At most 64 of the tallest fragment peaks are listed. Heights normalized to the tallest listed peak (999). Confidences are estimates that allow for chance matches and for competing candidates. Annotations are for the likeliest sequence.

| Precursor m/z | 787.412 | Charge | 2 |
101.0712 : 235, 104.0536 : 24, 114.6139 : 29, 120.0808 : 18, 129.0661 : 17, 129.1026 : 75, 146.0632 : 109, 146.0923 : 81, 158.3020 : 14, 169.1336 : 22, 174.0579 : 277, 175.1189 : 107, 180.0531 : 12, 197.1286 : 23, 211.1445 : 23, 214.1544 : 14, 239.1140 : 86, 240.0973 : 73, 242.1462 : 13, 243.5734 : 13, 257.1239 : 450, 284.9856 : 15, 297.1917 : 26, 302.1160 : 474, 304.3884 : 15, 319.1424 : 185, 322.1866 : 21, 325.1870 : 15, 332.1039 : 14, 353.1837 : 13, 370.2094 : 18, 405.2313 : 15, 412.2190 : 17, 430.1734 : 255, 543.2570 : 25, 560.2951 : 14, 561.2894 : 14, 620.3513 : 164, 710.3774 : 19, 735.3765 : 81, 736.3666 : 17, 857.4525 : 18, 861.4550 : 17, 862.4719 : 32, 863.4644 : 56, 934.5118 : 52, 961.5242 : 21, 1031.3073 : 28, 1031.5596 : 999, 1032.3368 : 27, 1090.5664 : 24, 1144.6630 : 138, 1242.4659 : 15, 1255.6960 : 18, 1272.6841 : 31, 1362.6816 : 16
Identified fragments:
- 175.1189: y1 +R
- 322.1866: y2 +F
- 620.3513: y5 +QAV
- 735.3765: y6 +D
- 863.4644: y7 +K
- 934.5118: y8 +A
- 1031.5596: y9 +P
- 174.0579: b1 +[Acetyl]-M
- 302.1160: b2 +Q
- 430.1734: b3 +Q
- 543.2570: b4 +L
- 146.0632: a1
- 211.1445: int(LP)
- 257.1239: int(QQ)
- 297.1917: int(PAK)
- 370.2094: int(QQL)
- 412.2190: int(PAKD)
- 101.0712: immonium Q
- 104.0536: immonium M
- 120.0808: immonium F
Candidate peptides:
- [Acetyl]-MQQLPAKDQAVFR - secure, 99%
Calculated monoisotopic mass: 1572.8082 Da; Explained intensity: 74%; Bonds covered: 10 of 12; Neutral mass: 1572.809 Da

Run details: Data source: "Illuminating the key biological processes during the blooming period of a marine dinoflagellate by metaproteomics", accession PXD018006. Origin (species): Prorocentrum donghaiense. Digest: trypsin. MS/MS on Q Exactive HF, fragmentation by HCD.